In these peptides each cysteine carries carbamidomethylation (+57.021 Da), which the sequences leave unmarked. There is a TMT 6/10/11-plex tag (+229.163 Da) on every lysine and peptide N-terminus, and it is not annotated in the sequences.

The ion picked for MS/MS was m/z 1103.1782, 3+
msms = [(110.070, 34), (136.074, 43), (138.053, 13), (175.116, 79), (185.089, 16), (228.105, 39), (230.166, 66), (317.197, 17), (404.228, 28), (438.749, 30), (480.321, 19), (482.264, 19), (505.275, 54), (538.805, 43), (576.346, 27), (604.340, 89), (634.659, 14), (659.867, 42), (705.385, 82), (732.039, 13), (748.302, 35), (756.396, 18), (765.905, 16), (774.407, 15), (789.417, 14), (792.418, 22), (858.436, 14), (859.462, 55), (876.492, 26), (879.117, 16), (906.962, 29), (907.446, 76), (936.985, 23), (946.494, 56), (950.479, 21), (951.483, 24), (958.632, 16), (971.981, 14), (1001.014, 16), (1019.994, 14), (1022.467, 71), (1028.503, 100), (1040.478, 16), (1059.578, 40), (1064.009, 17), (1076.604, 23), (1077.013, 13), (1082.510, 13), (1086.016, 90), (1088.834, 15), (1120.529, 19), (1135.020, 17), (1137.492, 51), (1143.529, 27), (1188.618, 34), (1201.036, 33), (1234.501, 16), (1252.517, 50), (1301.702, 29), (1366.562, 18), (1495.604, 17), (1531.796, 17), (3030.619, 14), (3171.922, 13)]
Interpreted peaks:
y1: 175.116
y7: 876.492
y7(2+): 438.749
y8(2+): 482.264
y9: 1076.604
y9(2+): 538.805
y11(2+): 659.867
y15(2+): 906.962
y17(2+): 1028.503
y18(2+): 1086.016
y19(2+): 1143.529
y20(2+): 1201.036
b1: 317.197
b2: 404.228
b3: 505.275
b4: 604.340
b5: 705.385
b6: 792.418
b7: 907.446
b8: 1022.467
b9: 1137.492
b10: 1252.517
b11: 1366.562
b12: 1495.604
y7-NH3: 859.462
y8-NH3: 946.494
y9-NH3: 1059.578
y10-NH3: 1188.618
y11-NH3: 1301.702
y13-NH3: 1531.796
y13-H2O(2+): 765.905
y17-NH3(2+): 1019.994
y18-H2O(2+): 1077.013
y19-NH3(2+): 1135.020
b6-H2O: 774.407
b10-H2O: 1234.501
a4: 576.346
SP internal: 185.089
imm Y: 136.074
whole tag: 230.166
Rank 1: SSTVTSDDN[Deamidated]DNEYTTELELSPFSTIRR
Match confidence: 0.99
Modifications: deamidation on N9 | Elemental formula: C136[13C]4H220N35[15N]O56 | Monoisotopic mass: 3306.5578 Da | Share of listed intensity explained: 78% | Bonds covered: 17 of 26 | From protein: Prosaposin receptor GPR37 (Gpr37, Q9QY42) | Protein positions: 562-588 | Precursor neutral mass: 3306.513 Da | Residues whose order the peaks leave open: Y13-E16, L17-E18, P21-R26

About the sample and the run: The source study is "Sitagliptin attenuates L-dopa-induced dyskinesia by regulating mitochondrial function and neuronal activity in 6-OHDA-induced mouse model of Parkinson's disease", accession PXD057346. The sample material stems from Mus musculus. Digest: trypsin. Instrument: Orbitrap Exploris 240, HCD.